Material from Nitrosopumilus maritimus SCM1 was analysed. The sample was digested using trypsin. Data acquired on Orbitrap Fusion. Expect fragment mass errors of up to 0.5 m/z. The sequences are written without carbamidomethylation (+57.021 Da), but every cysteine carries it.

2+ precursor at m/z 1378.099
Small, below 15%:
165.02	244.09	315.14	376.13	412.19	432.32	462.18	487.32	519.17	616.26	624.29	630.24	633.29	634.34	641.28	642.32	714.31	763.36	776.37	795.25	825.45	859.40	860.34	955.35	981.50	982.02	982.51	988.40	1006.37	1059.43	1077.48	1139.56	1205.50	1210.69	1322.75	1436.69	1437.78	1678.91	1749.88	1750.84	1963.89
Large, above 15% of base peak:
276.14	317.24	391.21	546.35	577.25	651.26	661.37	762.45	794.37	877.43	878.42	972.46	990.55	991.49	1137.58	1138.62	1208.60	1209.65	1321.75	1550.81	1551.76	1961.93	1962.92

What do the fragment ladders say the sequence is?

In neutral form, the 2+ precursor at m/z 1378.099 has a mass of 2754.183 Da.

In the y series, reading runs from the C-terminus and begins at water plus a proton (19.018):
y 317.24: +298.22 = a gap, not read here
y 432.32: +115.08 = D
y 546.35: +114.03 = N
y 661.37: +115.02 = D
y 762.45: +101.08 = T
y 877.43: +114.98 = D
y 990.55: +113.12 = L/I
y 1137.58: +147.03 = F
y 1208.60: +71.02 = A
y 1321.75: +113.15 = L/I
y 1436.69: +114.94 = D
y 1550.81: +114.12 = N
y 1678.91: +128.10 = K/Q
y 1749.88: +70.97 = A
y 1961.93: +212.05 = possibly D + P, or L/I + V
What remains between the final y ion and the whole peptide (MH+)? 793.26 = a gap, not read here

The b ions, taken from the N-terminus, build up from a proton (1.007):
b2 276.14: +275.13 = possibly C(+57.02) + D, or F + K/Q, or K/Q + M(+15.99)
b3 391.21: +115.07 = D
b4 462.18: +70.97 = A
b5 577.25: +115.07 = D
b6 634.34: +57.09 = G
b7 794.37: +160.03 = C(+57.02)
b9 1006.37: +212.00 = possibly D + P, or L/I + V
b10 1077.48: +71.11 = A
b11 1205.50: +128.02 = K/Q

These steps get as far as <gap 275.13>DADGC<gap 212.00>A(K/Q)NDLAFLDTDND<gap 298.22>, leaving the gaps open. I and L are not distinguished.

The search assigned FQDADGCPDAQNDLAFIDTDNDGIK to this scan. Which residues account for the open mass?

275.13: FQ, 275.127 by calculation
212.00: PD, 212.080 by calculation
298.22: GIK, 298.200 by calculation
Peptide mass: 2754.172 Da (calculated).

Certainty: high
Fragment matches: 276.14 b2 | 317.24 y3 | 391.21 b3 | 432.32 y4 | 462.18 b4 | 546.35 y5 | 577.25 b5 | 616.26 b6-18 | 634.34 b6 | 661.37 y6 | 762.45 y7 | 763.36 y7+i | 776.37 b7-18 | 794.37 b7 | 795.25 b7+i | 859.40 y8-18 | 877.43 y8 | 878.42 y8+i | 972.46 y9-18 or y18-18(2+) | 981.50 y18(2+) | 988.40 b9-18 | 990.55 y9 | 991.49 y9+i | 1006.37 b9 | 1059.43 b10-18 | 1077.48 b10 | 1137.58 y10 | 1138.62 y10+i | 1205.50 b11 | 1208.60 y11 | 1209.65 y11+i | 1321.75 y12 | 1322.75 y12+i | 1436.69 y13 | 1437.78 y13+i | 1550.81 y14 | 1551.76 y14+i | 1678.91 y15 | 1749.88 y16 | 1750.84 y16+i | 1961.93 y18 | 1962.92 y18+i